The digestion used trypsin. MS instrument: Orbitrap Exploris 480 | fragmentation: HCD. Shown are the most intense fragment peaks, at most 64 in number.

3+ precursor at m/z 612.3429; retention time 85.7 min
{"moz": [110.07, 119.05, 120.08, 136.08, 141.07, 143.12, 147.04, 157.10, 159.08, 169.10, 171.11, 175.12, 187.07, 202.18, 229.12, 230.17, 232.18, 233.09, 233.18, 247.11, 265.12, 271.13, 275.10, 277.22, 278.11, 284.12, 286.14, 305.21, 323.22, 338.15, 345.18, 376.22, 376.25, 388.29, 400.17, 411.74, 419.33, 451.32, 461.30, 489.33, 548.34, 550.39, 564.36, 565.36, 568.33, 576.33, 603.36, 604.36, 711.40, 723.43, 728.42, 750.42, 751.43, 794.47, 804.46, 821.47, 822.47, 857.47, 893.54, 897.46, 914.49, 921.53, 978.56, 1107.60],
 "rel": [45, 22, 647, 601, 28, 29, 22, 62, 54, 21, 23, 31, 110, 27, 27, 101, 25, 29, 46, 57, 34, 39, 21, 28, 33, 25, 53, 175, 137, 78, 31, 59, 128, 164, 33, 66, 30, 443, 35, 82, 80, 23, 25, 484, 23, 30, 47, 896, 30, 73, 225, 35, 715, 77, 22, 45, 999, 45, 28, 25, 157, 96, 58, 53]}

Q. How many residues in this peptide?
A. It has 11 residues.

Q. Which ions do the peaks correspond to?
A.
120.08,immonium F
136.08,immonium Y
143.12,int(AV-CO)
157.10,int(VG)
159.08,int(GE-CO)
171.11,int(AV)
187.07,int(GE)
229.12,int(LD)
278.11,int(YN)
286.14,int(VGE)
305.21,intact tag
376.25,b1+
451.32,y1+
489.33,b2+
548.34,y2-NH3+
565.36,y2+
604.36,b3+
711.40,y3-NH3+
723.43,a4+
728.42,y3+
751.43,b4+
794.47,a5+
804.46,b5-H2O+
822.47,b5+
857.47,y4+
893.54,a6+
897.46,y5-NH3+
914.49,y5+
921.53,b6+
978.56,b7+
1107.60,b8+

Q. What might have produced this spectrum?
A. [TMTpro]-ALDFAVGEYNK[TMTpro]
Reliability: very high